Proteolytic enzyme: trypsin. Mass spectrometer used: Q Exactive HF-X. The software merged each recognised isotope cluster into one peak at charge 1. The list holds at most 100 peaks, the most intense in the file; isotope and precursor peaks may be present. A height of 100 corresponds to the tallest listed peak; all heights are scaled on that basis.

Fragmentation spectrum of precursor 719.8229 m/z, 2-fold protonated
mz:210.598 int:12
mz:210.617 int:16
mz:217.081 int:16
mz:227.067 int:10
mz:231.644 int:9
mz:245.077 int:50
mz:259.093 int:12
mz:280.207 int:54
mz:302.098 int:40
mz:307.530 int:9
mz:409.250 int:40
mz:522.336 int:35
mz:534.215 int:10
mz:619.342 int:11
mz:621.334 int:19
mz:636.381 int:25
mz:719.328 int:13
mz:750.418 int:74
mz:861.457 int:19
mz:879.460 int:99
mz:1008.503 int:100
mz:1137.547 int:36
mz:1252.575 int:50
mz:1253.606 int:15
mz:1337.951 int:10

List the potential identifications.
GEDEEENNLEVR[Label:13C(6)] (99%)

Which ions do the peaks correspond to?
y8 = 1008.503 | y7 = 879.460 | y6 = 750.418 | y2 = 280.207 | y10 = 1252.575 | internal ED = 245.077 | b3 = 302.098 | y3 = 409.250 | y9 = 1137.547 | y4 = 522.336 | y5 = 636.381 | y7-H2O = 861.457 | internal ED-CO = 217.081 | internal EE = 259.093 | internal ED-H2O = 227.067

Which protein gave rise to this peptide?
Dolichyl-diphosphooligosaccharide--protein glycosyltransferase subunit 1 (RPN1, P04843), residues 90 to 101.

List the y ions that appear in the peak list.
y2, y3, y4, y5, y6, y7, y8, y9 and y10.

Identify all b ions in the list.
b3.

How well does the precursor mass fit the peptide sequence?
Calculated m/z 719.8230 implies an error of -0.2 ppm.